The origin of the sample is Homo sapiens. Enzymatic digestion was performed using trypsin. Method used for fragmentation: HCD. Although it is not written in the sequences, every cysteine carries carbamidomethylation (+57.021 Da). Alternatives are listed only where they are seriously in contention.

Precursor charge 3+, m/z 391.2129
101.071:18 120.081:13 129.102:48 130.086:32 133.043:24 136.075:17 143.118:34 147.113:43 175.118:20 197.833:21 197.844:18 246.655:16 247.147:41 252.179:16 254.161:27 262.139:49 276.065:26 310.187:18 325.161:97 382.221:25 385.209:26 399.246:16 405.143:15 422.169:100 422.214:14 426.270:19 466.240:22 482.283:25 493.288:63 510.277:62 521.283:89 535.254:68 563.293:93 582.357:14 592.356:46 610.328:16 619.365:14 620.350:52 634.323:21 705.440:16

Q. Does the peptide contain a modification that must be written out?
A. Negative.

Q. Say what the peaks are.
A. a1+ 101.071, y1-H2O+ 129.102, y1-NH3+ 130.086, C(cam) immonium 133.043, y1+ 147.113, internal-RP 254.161, y2+ 262.139, internal-CD 276.065, b6-H2O++ 310.187, b3-NH3+ 325.161, parent-H2O+++ 385.209, y3-NH3+ 405.143, y3+ 422.169, b4-NH3+ 422.214, b5-NH3+ 521.283, y4+ 535.254, b6-H2O+ 619.365, b6-NH3+ 620.350, y5+ 634.323

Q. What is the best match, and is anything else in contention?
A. QGRPVVICDK (confidence 0.99)